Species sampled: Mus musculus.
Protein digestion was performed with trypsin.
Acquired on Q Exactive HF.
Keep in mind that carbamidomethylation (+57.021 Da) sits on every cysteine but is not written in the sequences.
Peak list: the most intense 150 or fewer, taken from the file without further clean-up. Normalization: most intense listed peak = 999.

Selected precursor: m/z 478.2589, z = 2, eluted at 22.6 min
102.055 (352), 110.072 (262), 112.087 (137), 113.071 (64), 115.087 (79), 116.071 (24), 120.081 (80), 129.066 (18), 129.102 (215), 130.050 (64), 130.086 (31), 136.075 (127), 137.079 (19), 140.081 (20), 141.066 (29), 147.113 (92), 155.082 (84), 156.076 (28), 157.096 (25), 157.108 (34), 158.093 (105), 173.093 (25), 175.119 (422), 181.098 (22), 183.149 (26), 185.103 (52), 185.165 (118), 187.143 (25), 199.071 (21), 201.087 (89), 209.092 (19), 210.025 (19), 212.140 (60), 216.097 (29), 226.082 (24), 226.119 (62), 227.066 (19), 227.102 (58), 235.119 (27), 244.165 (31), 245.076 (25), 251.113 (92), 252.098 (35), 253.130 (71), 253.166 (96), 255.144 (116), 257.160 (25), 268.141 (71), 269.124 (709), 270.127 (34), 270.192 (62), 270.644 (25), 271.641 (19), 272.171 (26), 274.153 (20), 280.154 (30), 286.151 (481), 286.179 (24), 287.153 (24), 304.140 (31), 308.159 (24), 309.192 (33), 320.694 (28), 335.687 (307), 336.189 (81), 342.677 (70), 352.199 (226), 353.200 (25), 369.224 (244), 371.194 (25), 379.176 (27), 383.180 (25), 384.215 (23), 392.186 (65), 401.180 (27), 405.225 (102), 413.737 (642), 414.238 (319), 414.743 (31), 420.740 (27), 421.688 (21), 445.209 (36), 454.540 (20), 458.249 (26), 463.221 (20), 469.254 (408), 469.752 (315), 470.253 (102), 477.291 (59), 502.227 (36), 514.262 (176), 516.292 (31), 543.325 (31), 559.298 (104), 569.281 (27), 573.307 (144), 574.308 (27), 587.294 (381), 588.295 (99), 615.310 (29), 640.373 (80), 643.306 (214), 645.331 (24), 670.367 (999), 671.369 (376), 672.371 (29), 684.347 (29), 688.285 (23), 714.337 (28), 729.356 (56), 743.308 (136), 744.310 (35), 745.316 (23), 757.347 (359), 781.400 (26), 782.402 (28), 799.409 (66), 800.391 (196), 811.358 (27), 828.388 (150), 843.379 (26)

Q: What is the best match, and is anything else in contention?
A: ERPGFPPR
Confidence: 0.99

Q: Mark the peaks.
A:
- 670.367: y6
- 269.124: b2-NH3
- 413.737: y7^2
- 286.151: b2
- 175.119: y1
- 469.254: prec-H2O^2
- 587.294: b5
- 671.369: y6 M+1
- 102.055: a1
- 414.238: y7^2 M+1
- 469.752: prec-H2O^2 M+1
- 335.687: y6^2
- 369.224: y3
- 352.199: y3-NH3
- 112.087: immonium R-NH3
- 255.144: y2-NH3
- 158.093: y1-NH3
- 559.298: a5
- 405.225: y7-NH3^2
- 470.253: prec-H2O^2 M+2
- 588.295: b5 M+1
- 155.082: int(PG)
- 336.189: y6^2 M+1
- 120.081: immonium F
- 268.141: b2-H2O
- 342.677: b6^2
- 157.108: y1-H2O
- 270.127: b2-NH3 M+1
- 516.292: y4
- 414.743: y7^2 M+2
- 672.371: y6 M+2
- 684.347: b6
- 569.281: b5-H2O
- 781.400: b7
- 272.171: y2
- 458.249: int(RPGF)
- 353.200: y3-NH3 M+1
- 287.153: b2 M+1

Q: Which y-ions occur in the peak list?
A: y1, y2, y3, y4, y6 and y7.

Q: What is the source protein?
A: Ras GTPase-activating protein-binding protein 2 (G3bp2, P97379), residues 298 to 305.

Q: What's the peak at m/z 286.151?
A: m/z 286.151, ion b2, the first 2 residues (ER), charge 1+.

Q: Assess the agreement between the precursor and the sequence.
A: The m/z should be 478.2591 in theory, so the error is -0.3 ppm.